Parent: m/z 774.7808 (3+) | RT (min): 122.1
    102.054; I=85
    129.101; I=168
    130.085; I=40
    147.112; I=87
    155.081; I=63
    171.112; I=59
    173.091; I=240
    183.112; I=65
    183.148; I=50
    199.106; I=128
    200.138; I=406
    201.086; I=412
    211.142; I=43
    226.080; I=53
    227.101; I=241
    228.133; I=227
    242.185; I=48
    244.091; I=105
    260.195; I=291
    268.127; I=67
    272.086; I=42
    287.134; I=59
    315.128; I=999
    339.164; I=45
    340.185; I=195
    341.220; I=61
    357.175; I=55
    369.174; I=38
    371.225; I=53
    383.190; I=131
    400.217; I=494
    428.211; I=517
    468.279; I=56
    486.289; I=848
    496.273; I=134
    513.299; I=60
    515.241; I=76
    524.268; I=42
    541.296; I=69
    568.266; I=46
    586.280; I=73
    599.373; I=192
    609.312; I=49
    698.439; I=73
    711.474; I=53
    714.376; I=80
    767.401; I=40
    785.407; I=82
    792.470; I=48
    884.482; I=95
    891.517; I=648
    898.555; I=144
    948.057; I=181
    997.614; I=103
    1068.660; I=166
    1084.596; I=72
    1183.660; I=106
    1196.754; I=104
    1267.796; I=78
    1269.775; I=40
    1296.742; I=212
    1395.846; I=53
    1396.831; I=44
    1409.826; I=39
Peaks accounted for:
147.11 y1
260.20 y2
486.29 y4
599.37 y5
698.44 y6
898.56 y8
997.61 y9
1068.66 y10
1196.75 y11
1267.80 y12
1395.85 y14
792.47 y16(2+)
891.52 y18(2+)
948.06 y19(2+)
201.09 b2
315.13 b3
428.21 b4
541.30 b5
129.10 y1-H2O
130.09 y1-NH3
242.19 y2-H2O
371.23 y3-H2O
468.28 y4-H2O
524.27 b5-NH3
173.09 a2
287.13 a3
400.22 a4
513.30 a5
171.11 int. AV
183.15 int. IP-CO
199.11 int. PT
200.14 int. AK
211.14 int. IP
226.08 int. EN-H2O
227.10 int. PE
228.13 int. NI
244.09 int. EN
339.16 int. ENI-H2O
340.19 int. LPE
357.18 int. ENI
515.24 int. PTSTGA
102.05 imm E
Possible identities:
- AENIIPTSTGAAKAVSLVLPELK (very strong)
Elemental formula: C104H180N26O33
Precursor mass error: -0.0 ppm
Bond coverage: 16 of 22
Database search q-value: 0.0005
Source protein: Glyceraldehyde-3-phosphate dehydrogenase 1 (gapA, P09124)
Position in protein: 202-224
Taxon: Bacillus subtilis

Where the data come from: Sample source (organism): Bacillus subtilis subsp. subtilis str. 168. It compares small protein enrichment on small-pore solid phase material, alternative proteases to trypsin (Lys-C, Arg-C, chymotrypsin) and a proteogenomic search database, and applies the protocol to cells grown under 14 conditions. enzyme=trypsin. Fragmentation = HCD.